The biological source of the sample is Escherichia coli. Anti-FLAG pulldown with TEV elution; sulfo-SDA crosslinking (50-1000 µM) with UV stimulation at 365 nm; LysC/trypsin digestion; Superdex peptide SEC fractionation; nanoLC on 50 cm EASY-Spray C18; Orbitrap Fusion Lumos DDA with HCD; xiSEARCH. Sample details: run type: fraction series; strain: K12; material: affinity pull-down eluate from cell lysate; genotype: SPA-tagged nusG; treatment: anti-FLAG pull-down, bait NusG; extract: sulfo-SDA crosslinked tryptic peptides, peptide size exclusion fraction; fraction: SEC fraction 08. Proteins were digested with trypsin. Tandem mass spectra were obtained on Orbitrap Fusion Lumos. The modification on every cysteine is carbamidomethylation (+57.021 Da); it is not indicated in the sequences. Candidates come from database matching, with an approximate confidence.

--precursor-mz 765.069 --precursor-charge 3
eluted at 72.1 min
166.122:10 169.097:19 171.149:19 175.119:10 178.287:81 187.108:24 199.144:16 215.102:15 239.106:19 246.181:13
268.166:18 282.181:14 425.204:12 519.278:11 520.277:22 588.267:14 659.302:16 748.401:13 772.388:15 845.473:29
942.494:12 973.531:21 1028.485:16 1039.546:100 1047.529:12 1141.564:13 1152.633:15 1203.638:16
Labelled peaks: 1039.546: y9 | 520.277: y9++ | 171.149: a2 | 169.097: int. AP | 268.166: int. PAV | 1028.485: b11 | 659.302: y5 | 199.144: b2 | 772.388: y6 | 1152.633: y10 | 588.267: y4 | 282.181: b3-H2O | 1141.564: b12 | 942.494: y8 | 425.204: y3
Top hit: VVTAPTNGACGIIPAVLAYYDK - fairly high
Elemental formula: C104H165N25O31S
Intensity explained: 54%
Bonds covered: 9 of 21
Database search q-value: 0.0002
Neutral mass: 2292.185 Da